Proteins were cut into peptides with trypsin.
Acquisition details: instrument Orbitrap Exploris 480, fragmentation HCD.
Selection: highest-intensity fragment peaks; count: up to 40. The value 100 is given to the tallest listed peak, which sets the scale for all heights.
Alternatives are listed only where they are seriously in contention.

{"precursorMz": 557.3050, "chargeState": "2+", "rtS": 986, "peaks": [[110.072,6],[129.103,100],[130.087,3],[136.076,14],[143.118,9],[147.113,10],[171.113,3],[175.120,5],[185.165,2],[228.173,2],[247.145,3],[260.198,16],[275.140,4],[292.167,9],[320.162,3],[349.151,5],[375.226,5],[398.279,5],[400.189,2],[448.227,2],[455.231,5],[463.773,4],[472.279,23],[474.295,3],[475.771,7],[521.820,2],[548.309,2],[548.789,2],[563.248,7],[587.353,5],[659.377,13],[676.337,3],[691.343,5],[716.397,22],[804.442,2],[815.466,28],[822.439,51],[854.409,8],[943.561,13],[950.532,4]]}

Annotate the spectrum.
y1 +K at 147.11, y2 +L at 260.20, y3 +D at 375.23, y4 +V at 474.30, y6 +GQ at 659.38, y7 +Y at 822.44, y8 +K at 950.53, y8 2+ at 475.77, b2 +YK at 292.17, b3 +Y at 455.23, b7 at 854.41, y1-H2O at 129.10, y1-NH3 at 130.09, b2-NH3 at 275.14, precursor-NH3 2+ at 548.79, internal YGQ at 349.15, Imm-Y at 136.08

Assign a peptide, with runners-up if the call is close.
  YKYGQVDLK - 99%
Probable co-eluting peptide: AVKVEDVVVR (2+), giving b2 at 171.11, y1 at 175.12, b4 at 398.28, y5 at 587.35, y6 at 716.40, y7 at 815.47, y8 at 943.56